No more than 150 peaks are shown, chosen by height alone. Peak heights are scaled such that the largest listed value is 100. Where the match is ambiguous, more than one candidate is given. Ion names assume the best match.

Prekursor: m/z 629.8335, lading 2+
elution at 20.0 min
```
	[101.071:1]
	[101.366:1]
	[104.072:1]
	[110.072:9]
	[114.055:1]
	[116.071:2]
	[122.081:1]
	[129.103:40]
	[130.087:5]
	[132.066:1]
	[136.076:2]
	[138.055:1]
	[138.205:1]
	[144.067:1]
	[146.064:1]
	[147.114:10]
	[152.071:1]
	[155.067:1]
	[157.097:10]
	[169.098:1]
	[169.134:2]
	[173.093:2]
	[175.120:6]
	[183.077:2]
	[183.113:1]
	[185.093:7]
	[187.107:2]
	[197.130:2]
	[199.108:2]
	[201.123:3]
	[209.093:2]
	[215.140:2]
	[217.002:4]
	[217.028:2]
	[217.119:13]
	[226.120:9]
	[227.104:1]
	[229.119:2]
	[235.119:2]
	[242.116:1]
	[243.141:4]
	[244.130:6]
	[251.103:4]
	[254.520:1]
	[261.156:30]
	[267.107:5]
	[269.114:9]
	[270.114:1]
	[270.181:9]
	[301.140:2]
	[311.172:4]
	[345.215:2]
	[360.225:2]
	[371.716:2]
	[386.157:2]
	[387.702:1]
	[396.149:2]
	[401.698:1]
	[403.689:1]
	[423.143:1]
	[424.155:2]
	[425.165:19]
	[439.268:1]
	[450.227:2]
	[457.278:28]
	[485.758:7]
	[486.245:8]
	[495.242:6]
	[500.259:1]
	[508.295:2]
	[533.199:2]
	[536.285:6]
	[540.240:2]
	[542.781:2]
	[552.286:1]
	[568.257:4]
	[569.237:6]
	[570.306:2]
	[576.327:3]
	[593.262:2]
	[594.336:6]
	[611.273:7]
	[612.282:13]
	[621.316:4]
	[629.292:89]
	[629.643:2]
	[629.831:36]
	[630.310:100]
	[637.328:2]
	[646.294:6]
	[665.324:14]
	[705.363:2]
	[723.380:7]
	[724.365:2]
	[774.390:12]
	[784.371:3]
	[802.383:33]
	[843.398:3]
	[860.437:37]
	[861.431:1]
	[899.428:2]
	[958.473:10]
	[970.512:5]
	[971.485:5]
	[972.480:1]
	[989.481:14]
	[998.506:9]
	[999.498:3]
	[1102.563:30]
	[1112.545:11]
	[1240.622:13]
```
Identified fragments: {"110.07": "H immonium", "129.10": "a2", "130.09": "y1-NH3", "147.11": "y1", "157.10": "b2", "169.13": "int. PV-CO", "197.13": "int. PV", "235.12": "int. HP", "244.13": "y2-NH3", "261.16": "y2", "267.11": "int. EH", "270.18": "b3", "311.17": "int. PVN", "360.23": "y3", "396.15": "int. EHE", "401.70": "b7 2+", "439.27": "y4-H2O", "450.23": "b8 2+", "457.28": "y4", "486.25": "y8-H2O 2+", "495.24": "y8 2+", "536.29": "b5", "542.78": "y9-H2O 2+", "594.34": "y5", "621.32": "prec-NH3 2+", "629.83": "prec 2+", "637.33": "a6", "665.32": "b6", "705.36": "y6-H2O", "723.38": "y6", "774.39": "a7", "784.37": "b7-H2O", "802.38": "b7", "860.44": "y7", "899.43": "b8", "970.51": "a9", "989.48": "y8", "998.51": "b9", "1102.56": "y9", "1112.55": "b10"}
Candidates:
1) GVIEHEHPVNK: 99%
Elemental formula: C55H87N17O17; Monoisotopic mass: 1257.6466 Da; Explained intensity: 50%; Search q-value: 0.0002; Order not fixed by the main ion series: G1-V2

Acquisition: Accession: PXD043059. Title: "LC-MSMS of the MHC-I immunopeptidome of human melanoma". The sample under study is from Homo sapiens. Experimental condition: extract: MHC class I immunoprecipitated peptides. No digest: the peptides were measured without adding a protease. Note that the instrument was orbitrap.